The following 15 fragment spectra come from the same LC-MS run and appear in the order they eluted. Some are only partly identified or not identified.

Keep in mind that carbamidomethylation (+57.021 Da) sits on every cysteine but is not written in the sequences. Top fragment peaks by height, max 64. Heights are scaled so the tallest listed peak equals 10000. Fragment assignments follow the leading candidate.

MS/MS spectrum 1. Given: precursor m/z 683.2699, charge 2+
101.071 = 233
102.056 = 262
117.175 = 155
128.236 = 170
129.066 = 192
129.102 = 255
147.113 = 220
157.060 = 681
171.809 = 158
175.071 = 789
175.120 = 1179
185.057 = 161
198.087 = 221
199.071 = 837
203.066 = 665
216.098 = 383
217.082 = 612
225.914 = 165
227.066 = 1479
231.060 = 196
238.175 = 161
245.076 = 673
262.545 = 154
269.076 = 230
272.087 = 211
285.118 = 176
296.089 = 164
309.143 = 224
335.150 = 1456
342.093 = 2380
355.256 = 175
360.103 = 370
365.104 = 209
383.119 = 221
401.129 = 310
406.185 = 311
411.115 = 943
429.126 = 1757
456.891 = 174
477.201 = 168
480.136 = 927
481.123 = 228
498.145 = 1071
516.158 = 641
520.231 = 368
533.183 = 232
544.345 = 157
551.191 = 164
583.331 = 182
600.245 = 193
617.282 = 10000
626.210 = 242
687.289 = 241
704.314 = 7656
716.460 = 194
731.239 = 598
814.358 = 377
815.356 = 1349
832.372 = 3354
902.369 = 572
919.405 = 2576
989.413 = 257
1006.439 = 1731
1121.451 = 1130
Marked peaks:
ion	m/z
y1	175.120
y2	335.150
y3	406.185
y4	520.231
y5	617.282
y6	704.314
y7	832.372
y8	919.405
y9	1006.439
b2	245.076
b3	360.103
y6-NH3	687.289
y7-H2O	814.358
y8-NH3	902.369
y9-NH3	989.413
b2-H2O	227.066
b3-H2O	342.093
b4-H2O	429.126
b5-H2O	516.158
a1	102.056
a2	217.082
internal SS-H2O	157.060
internal SS	175.071
internal DS-H2O	185.057
internal SQ-H2O	198.087
internal DS	203.066
internal SQ	216.098
internal DD	231.060
imm(Q)	101.071
Sequence: EDDSSQSPNACR
Match confidence: 99%

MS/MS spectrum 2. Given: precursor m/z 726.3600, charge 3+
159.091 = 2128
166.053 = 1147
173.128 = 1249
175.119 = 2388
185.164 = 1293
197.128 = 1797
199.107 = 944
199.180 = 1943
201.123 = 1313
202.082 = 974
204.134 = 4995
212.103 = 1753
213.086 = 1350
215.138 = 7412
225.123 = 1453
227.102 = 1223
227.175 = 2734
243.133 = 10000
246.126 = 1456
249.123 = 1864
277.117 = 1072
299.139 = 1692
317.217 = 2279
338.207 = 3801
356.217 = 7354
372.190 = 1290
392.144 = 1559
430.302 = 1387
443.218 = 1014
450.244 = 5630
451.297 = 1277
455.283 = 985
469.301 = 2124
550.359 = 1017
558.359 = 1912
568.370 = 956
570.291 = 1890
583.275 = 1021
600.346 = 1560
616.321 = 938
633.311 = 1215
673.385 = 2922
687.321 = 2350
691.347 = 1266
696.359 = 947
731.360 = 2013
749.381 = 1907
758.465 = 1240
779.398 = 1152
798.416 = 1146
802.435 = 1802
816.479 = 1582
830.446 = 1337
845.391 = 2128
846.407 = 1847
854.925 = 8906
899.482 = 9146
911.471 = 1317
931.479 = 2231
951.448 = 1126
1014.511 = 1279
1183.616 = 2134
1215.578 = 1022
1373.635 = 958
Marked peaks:
ion	m/z
y2	204.134
y3	317.217
y4	430.302
y6	558.359
y7	673.385
y8	802.435
y9	899.482
y9 2+	450.244
y10	1014.511
y12	1215.578
b2	243.133
b3	356.217
b4	469.301
b5	568.370
b7	798.416
b2-H2O	225.123
b3-H2O	338.207
b5-H2O	550.359
a2	215.138
internal PE-CO	199.107
internal II-CO	199.180
internal SN	202.082
internal DP	213.086
internal PE	227.102
internal II	227.175
Sequence: EIILVDDYSNDPEDGALLGK as its M+1 isotope
Match confidence: 90%

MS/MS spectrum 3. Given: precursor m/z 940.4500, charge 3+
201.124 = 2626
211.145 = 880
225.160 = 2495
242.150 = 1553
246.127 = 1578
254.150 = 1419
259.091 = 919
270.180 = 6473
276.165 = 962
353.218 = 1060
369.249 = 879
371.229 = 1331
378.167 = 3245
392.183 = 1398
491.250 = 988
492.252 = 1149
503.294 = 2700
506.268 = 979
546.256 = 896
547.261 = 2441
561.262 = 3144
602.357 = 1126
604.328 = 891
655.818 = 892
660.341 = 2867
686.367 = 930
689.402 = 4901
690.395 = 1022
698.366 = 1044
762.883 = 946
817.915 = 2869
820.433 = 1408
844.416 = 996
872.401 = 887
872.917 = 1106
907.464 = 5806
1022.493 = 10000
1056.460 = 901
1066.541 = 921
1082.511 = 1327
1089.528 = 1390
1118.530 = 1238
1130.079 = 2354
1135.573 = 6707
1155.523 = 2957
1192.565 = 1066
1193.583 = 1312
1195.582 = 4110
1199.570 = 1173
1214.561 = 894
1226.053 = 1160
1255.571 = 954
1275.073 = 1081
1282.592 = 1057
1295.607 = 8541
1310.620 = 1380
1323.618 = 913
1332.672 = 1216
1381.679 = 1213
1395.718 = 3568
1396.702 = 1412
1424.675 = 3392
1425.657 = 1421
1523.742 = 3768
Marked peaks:
ion	m/z
y2	276.165
y4	503.294
y5	602.357
y6	689.402
y7	820.433
y8	907.464
y9	1022.493
y10	1135.573
y11	1295.607
y21 2+	1226.053
b3	270.180
b4	369.249
b10	1082.511
b12	1310.620
b12 2+	655.818
b13	1425.657
b14 2+	762.883
y10-NH3	1118.530
Sequence: AVVVFDEAHNIDN[Deamidated]VCIDSMSVNLTR
Match confidence: 65%
Lower-ranked matches: AVVVFDEAHNIDNVCIDSMSVNLTR as its M+1 isotope [30%]
Either deamidation, or the instrument picked a heavier isotope.

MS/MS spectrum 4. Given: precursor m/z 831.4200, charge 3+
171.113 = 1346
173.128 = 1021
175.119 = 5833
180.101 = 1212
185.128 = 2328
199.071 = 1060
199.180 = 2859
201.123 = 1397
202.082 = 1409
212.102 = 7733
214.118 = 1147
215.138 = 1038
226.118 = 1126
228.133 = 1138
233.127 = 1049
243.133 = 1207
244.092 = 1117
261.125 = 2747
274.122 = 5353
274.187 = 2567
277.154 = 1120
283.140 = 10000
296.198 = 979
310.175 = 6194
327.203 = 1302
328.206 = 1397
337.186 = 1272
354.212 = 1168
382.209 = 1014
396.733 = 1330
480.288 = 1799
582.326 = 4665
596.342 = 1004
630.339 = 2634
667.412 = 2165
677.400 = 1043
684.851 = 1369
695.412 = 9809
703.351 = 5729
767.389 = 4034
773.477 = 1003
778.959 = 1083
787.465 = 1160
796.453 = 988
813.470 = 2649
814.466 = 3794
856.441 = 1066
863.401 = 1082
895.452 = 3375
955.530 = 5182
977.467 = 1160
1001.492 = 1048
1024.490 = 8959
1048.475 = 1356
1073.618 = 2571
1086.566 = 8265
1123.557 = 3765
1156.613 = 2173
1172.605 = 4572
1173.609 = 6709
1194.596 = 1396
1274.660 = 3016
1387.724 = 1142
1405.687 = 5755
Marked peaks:
ion	m/z
y2	310.175
y4	480.288
y7	767.389
y8	895.452
y9	1024.490
y10	1123.557
y11	1194.596
y13	1405.687
y13 2+	703.351
b6	596.342
b7	695.412
b9	955.530
b10	1086.566
b7-H2O	677.400
a7	667.412
internal PQG	283.140
internal PNAV	382.209
internal PQGSLV	582.326
Sequence: LPQGSLVPYMPNAVEQASEAVYK as its M+1 isotope
Match confidence: 90%

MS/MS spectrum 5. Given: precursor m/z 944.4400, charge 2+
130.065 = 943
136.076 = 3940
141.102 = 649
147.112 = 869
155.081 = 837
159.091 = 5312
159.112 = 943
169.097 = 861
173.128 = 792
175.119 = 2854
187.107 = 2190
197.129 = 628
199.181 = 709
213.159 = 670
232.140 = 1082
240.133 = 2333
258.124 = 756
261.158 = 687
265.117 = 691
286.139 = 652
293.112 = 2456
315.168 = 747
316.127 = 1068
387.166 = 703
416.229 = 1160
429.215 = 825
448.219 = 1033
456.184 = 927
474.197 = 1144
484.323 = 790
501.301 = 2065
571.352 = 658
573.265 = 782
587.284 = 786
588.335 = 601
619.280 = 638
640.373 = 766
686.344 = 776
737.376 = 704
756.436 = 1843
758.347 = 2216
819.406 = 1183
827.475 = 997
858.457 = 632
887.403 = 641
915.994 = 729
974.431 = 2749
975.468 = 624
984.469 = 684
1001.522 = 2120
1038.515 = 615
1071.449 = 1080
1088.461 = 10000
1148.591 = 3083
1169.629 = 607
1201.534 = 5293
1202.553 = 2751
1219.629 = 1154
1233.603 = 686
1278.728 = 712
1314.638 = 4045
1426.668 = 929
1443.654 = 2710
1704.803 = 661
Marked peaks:
ion	m/z
y1	175.119
y2	232.140
y4	448.219
y6	758.347
y7	887.403
y8	974.431
y9	1088.461
y10	1201.534
y11	1314.638
y12	1443.654
b2	187.107
b5	573.265
b6	686.344
y9-NH3	1071.449
y12-NH3	1426.668
b2-H2O	169.097
b3-H2O	240.133
a2	159.112
internal AW	258.124
internal EY-CO	265.117
internal EY	293.112
internal INS	315.168
internal WE	316.127
internal AWE	387.166
internal WEL	429.215
internal SAWE	474.197
imm(Y)	136.076
imm(W)	159.091
Sequence: VSAWELINSEYFSEGR as its M+1 isotope
Match confidence: 90%

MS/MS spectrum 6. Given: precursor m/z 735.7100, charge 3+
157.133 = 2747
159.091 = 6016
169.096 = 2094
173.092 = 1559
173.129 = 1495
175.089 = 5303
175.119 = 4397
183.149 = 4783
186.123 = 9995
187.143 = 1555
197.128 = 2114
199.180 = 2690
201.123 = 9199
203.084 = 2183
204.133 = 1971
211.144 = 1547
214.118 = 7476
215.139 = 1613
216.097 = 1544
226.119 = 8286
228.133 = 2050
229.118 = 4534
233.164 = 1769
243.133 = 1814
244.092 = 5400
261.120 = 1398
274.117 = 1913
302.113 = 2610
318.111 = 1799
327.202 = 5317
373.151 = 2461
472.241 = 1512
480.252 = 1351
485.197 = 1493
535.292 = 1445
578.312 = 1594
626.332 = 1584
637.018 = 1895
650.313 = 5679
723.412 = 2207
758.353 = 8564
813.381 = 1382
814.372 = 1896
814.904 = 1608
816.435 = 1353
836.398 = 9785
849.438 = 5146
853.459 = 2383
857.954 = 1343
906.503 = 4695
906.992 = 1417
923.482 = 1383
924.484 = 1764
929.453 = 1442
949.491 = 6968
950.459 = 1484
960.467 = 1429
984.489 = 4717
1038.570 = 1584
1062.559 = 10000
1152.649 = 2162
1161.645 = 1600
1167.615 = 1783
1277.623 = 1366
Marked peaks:
ion	m/z
y2	204.133
y5	535.292
y6	650.313
y7	836.398
y8	949.491
y9	1062.559
y10	1161.645
b2	214.118
b3	327.202
a2	186.123
imm(W)	159.091
Sequence: NVLASASADNTVILWDMSLGK
Match confidence: 90%

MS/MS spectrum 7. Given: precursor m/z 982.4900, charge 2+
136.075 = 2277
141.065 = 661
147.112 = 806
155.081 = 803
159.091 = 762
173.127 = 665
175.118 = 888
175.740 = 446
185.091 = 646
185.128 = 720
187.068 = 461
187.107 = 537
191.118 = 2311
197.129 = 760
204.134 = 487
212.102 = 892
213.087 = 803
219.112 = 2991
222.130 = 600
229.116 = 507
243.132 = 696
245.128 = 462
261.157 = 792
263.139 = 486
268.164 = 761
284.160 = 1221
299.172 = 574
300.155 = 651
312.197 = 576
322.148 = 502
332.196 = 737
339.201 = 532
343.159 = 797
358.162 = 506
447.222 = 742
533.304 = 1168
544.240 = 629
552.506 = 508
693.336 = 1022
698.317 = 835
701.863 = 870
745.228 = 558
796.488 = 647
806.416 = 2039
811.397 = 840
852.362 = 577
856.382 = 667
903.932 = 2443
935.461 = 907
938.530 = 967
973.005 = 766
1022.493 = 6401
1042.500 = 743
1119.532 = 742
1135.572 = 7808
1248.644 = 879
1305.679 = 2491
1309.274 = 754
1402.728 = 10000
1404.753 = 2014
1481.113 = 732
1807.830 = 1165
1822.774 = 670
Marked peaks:
ion	m/z
y1	175.118
y5	533.304
y6	693.336
y7	806.416
y8	935.461
y9	1022.493
y10	1135.572
y11	1248.644
y12	1305.679
y13	1402.728
y13 2+	701.863
b2	219.112
b3	332.196
b4	447.222
b5-H2O	544.240
b7-H2O	698.317
b8-H2O	811.397
a2	191.118
internal PG	155.081
internal N[Deamidated]P-CO	185.091
internal N[Deamidated]P	213.087
internal LD	229.116
internal EL	243.132
internal FL	261.157
internal PGI	268.164
Sequence: AFLDN[Deamidated]PGILSELCGTLSR
Match confidence: 95%

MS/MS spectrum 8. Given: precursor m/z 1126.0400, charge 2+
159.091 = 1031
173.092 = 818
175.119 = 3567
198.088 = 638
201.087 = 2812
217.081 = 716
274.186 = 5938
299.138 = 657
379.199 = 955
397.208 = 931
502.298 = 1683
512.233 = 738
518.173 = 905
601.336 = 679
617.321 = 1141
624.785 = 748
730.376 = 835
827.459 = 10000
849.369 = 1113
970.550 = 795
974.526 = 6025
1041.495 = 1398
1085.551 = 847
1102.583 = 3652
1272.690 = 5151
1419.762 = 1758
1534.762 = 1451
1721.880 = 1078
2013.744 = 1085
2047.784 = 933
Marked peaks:
ion	m/z
y1	175.119
y2	274.186
y4	502.298
y5	617.321
y7	827.459
y8	974.526
y9	1102.583
y11	1272.690
y12	1419.762
y13	1534.762
b2	201.087
y9-NH3	1085.551
b4-H2O	397.208
b5-H2O	512.233
a2	173.092
internal TD	217.081
Sequence: EALTDADDFGLQFPLDLDVR as its M+1 isotope
Match confidence: 90%

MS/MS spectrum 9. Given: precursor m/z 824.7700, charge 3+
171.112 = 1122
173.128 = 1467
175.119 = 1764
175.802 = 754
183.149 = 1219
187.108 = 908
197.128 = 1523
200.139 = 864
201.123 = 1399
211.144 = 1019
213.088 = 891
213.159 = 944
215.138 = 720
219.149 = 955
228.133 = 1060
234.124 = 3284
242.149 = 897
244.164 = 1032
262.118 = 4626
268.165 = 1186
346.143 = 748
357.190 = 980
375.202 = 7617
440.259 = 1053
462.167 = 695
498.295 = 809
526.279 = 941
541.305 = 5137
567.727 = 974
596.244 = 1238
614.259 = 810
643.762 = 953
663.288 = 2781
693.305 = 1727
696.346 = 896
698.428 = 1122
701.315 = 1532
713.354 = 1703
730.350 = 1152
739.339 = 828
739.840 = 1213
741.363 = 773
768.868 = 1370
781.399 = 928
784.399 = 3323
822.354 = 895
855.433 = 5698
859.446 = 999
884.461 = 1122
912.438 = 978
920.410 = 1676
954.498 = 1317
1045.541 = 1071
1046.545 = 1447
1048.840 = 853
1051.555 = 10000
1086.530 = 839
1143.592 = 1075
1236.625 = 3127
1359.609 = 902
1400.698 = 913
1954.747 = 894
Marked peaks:
ion	m/z
y1	175.119
y4	440.259
y5	541.305
y7	713.354
y8	784.399
y9	855.433
y10	954.498
y11	1051.555
y11 2+	526.279
y13	1236.625
b2	262.118
b3	375.202
b6	698.428
b3-H2O	357.190
a2	234.124
internal VA	171.112
internal LP-CO	183.149
internal PV	197.128
internal LP	211.144
internal VAA	242.149
internal PVA	268.165
Sequence: NFLPILFN[Deamidated]LYGQPVAAGDTPAPR
Match confidence: 70%
Lower-ranked matches: NFLPILFNLYGQPVAAGDTPAPR as its M+1 isotope [20%]

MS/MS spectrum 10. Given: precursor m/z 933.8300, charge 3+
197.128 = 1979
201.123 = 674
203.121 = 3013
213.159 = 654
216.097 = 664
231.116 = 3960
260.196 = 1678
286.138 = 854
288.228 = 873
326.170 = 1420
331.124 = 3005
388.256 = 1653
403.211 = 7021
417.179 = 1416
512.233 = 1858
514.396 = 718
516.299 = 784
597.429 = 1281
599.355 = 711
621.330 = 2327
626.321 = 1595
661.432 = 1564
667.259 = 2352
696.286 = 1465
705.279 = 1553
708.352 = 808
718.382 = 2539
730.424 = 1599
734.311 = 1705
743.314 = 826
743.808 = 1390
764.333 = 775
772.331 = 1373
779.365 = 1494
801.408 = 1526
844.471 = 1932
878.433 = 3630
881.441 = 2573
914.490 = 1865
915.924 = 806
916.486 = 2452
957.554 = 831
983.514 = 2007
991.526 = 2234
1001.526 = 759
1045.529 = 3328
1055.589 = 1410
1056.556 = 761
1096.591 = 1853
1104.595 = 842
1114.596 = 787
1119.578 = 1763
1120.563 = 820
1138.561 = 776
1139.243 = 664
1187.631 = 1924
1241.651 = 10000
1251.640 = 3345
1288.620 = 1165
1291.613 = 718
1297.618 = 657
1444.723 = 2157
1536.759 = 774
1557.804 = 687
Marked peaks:
ion	m/z
y3	403.211
y4	516.299
y6	730.424
y8	916.486
y9	1045.529
y11	1241.651
y11 2+	621.330
b6	599.355
b8	801.408
b9	914.490
b10	1001.526
b11	1114.596
b14	1444.723
b15	1557.804
b10-H2O	983.514
b11-H2O	1096.591
internal VEG	286.138
internal DIP	326.170
internal SQD	331.124
internal PVEGE	512.233
Sequence: PLFAGLSDISISQDIPVEGEITIPMR as its M+1 isotope
Match confidence: 90%

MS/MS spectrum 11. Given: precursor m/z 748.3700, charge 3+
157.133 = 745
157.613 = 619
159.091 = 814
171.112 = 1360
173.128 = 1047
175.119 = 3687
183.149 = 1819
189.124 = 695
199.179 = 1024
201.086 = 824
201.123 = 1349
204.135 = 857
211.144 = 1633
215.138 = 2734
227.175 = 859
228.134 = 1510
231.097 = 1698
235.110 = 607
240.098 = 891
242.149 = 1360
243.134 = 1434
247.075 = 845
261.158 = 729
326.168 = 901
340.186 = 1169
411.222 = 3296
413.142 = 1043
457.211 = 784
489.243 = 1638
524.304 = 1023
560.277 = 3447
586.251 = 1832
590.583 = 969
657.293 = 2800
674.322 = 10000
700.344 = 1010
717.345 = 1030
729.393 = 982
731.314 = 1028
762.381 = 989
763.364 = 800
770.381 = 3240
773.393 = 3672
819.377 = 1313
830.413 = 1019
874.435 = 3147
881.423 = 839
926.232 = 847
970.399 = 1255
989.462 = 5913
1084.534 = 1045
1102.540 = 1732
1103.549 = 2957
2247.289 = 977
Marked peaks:
ion	m/z
y1	175.119
y4	489.243
y5	560.277
y6	674.322
y7	773.393
y8	874.435
y9	989.462
y10	1102.540
b2	247.075
b4	457.211
b5	586.251
b6	657.293
b7	770.381
y10-H2O	1084.534
b8-NH3	881.423
internal TV-CO	173.128
internal PL-CO	183.149
internal EA	201.086
internal TV	201.123
internal PL	211.144
internal LE-CO	215.138
internal IQ	242.149
internal LE	243.134
internal PLE	340.186
internal PLEA	411.222
internal PLEAI	524.304
y10 M+1	1103.549
Sequence: MDPLEAIQLELDTVNAQADR as its M+1 isotope
Match confidence: 80%
Lower-ranked matches: MDPLEAIQ[Deamidated]LELDTVNAQADR [10%]
Either deamidation, or the instrument picked a heavier isotope.

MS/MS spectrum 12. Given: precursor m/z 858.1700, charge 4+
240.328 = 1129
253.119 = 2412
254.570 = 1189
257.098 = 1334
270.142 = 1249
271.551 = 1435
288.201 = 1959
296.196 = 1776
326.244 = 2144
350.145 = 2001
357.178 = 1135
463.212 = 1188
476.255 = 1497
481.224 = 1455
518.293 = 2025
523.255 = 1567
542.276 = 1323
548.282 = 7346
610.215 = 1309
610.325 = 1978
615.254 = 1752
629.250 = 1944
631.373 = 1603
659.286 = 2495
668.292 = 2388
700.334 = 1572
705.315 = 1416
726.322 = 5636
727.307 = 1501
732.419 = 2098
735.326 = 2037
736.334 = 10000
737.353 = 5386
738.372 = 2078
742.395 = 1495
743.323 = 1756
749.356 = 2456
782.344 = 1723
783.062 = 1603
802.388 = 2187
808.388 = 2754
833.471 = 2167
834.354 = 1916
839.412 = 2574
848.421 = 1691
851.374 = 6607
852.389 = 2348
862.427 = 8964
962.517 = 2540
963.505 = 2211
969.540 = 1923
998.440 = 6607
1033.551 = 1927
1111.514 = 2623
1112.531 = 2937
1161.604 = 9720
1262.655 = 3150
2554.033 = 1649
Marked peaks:
ion	m/z
y2	288.201
y4	518.293
y5	631.373
y6	732.419
y7	833.471
y8	962.517
y9	1033.551
y11	1161.604
b2	350.145
Sequence: YWSQQIEESTTVVTTQSAEVGAAETTLTELR as its M+1 isotope
Match confidence: 30%
Lower-ranked matches: YWSQQIEESTTVVTTQ[Deamidated]SAEVGAAETTLTELR [20%]; YWSQQ[Deamidated]IEESTTVVTTQSAEVGAAETTLTELR [20%]; YWSQ[Deamidated]QIEESTTVVTTQSAEVGAAETTLTELR [20%]

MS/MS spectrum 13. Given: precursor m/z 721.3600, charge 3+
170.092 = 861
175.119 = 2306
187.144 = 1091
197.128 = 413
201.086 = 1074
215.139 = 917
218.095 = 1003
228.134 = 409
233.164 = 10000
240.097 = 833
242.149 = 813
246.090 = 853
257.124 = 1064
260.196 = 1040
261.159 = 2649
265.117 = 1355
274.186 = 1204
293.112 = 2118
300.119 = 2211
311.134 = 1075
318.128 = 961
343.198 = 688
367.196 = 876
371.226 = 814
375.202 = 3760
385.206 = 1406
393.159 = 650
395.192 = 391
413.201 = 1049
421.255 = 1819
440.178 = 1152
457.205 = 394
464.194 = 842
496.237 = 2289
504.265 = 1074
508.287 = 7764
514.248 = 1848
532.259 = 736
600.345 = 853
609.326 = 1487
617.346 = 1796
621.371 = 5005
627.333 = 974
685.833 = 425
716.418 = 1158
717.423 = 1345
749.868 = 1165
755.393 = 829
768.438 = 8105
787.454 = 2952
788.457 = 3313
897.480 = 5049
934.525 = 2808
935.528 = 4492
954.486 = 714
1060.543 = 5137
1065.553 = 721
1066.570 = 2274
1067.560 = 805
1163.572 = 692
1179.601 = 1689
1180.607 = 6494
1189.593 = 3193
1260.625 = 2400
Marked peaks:
ion	m/z
y1	175.119
y2	274.186
y3	421.255
y4	508.287
y5	621.371
y6	768.438
y7	897.480
y8	1060.543
y9	1189.593
y10	1260.625
b3	318.128
b5	532.259
y11-H2O 2+	685.833
y12-H2O 2+	749.868
b3-H2O	300.119
b4-H2O	413.201
b5-H2O	514.248
b6-H2O	627.333
b7-H2O	755.393
b9-H2O	954.486
a5	504.265
internal TI-CO	187.144
internal TI-H2O	197.128
internal AE	201.086
internal TI	215.139
internal FL-CO	233.164
internal LQ	242.149
internal QQ	257.124
internal FL	261.159
internal EY-CO	265.117
internal EY	293.112
internal TLQ	343.198
internal YEF	440.178
internal QQAE	457.205
Sequence: ESTITLQQAEYEFLSFVR as its M+1 isotope
Match confidence: 50%
Lower-ranked matches: ESTITLQQ[Deamidated]AEYEFLSFVR [35%]
Either deamidation, or the instrument picked a heavier isotope.

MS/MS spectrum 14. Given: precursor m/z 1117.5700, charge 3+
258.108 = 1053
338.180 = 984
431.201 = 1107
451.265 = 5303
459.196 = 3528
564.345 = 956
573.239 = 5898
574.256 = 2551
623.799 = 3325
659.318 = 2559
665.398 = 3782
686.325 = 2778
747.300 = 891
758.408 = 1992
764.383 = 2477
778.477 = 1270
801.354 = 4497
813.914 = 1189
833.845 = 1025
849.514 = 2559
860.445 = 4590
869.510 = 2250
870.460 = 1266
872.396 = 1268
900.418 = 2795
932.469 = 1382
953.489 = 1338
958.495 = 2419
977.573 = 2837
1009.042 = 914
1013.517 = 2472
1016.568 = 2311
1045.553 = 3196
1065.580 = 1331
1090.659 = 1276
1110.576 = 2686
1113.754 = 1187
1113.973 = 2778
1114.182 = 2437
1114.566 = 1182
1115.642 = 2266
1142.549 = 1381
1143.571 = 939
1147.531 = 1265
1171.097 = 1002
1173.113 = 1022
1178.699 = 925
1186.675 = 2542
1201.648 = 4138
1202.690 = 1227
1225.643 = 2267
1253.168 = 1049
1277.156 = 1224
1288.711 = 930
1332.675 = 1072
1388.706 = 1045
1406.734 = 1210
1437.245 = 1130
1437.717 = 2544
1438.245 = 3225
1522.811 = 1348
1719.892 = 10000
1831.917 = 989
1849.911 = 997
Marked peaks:
ion	m/z
y2	338.180
y3	451.265
y4	564.345
y5	665.398
y6	778.477
y7	849.514
y8	977.573
y9	1090.659
y15	1719.892
y15 2+	860.445
b2	258.108
b10	1147.531
y16-NH3	1831.917
y26-NH3 2+	1438.245
Sequence: QEEAFTLAQEVAALEPTDDNSLQALTILYR as its M+1 isotope
Match confidence: 90%

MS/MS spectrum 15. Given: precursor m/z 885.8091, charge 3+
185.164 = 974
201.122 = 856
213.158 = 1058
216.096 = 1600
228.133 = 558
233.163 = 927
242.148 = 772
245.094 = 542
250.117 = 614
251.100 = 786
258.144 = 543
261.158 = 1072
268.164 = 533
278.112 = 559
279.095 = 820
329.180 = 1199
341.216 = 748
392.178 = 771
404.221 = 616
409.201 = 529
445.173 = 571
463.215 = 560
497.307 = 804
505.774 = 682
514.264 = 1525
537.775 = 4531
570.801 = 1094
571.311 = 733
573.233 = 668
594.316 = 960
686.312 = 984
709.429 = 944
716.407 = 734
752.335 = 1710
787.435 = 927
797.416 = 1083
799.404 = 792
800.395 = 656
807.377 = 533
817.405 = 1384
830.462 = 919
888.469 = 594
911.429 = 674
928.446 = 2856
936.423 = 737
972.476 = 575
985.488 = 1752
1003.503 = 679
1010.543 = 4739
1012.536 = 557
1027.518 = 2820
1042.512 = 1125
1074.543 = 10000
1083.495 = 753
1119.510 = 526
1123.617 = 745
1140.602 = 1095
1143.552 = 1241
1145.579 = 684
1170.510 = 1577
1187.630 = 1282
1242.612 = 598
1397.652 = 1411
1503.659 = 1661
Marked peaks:
ion	m/z
y7	830.462
y9	1074.543
y9 2+	537.775
y10	1187.630
y10 2+	594.316
b2	213.158
b3	341.216
b5	497.307
b8	797.416
b9	928.446
b10	1027.518
b11	1140.602
y2-H2O	258.144
y9-CH4SO	1010.543
y9-CH4SO 2+	505.774
b9-NH3	911.429
a2	185.164
internal LSQ	329.180
internal PM[Oxidation]AE	445.173
internal PM[Oxidation]AEQ	573.233
internal PM[Oxidation]AEQL	686.312
Sequence: VLQGVNGEMVLSQLLPM[Oxidation]AEQLLEK
Match confidence: 90%

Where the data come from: Species: Homo sapiens. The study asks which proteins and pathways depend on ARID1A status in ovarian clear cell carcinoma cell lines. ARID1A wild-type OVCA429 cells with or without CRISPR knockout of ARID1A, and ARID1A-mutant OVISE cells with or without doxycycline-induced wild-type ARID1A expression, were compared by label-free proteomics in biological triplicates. Experimental condition: material: cultured cells; medium: RPMI 1640 with 10% fetal calf serum. Protein digestion was performed with trypsin. These are HCD spectra.